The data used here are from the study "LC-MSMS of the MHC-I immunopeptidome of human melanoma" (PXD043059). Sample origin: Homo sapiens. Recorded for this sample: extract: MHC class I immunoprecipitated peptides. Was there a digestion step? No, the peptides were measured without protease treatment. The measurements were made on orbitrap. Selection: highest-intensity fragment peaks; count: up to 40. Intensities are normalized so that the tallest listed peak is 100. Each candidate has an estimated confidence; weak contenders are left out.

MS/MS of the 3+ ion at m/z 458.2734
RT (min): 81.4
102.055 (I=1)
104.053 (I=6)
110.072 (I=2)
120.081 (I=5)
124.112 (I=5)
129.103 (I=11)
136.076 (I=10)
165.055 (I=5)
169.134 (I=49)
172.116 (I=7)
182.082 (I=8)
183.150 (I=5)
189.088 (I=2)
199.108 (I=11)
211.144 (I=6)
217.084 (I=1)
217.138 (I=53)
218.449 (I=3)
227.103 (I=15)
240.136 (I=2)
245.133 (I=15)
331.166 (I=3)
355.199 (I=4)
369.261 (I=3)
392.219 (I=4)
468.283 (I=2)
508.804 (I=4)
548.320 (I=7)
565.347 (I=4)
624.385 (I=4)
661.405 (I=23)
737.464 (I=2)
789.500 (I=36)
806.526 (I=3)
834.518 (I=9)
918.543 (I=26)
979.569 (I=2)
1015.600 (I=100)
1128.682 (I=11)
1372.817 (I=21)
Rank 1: LMLPEKLRPLY
Reliability: 0.99
Other candidates: none in contention
Modifications: none; Elemental formula: C65H109N15O15S; Theoretical neutral mass: 1371.7948 Da; Explained intensity: 71%; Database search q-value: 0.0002; From protein: Mitochondrial pyruvate carrier 2 (MPC2, O95563); Protein positions: 22-32; Taxon: Homo sapiens; Neutral mass: 1371.798 Da
Fragment ions: y8 (1015.600), a2 (217.138), y6 (789.500), y7 (918.543), y5 (661.405), b2 (245.133), int. PE (227.103), int. PE-CO (199.108), y9 (1128.682), Imm-Y (136.076), y1 (182.082), y4 (548.320), int. LP (211.144), Imm-M (104.053), int. LP-CO (183.150), int. PEKLR (624.385), int. PEK (355.199), y3 (392.219), int. LPEK (468.283), Imm-E (102.055)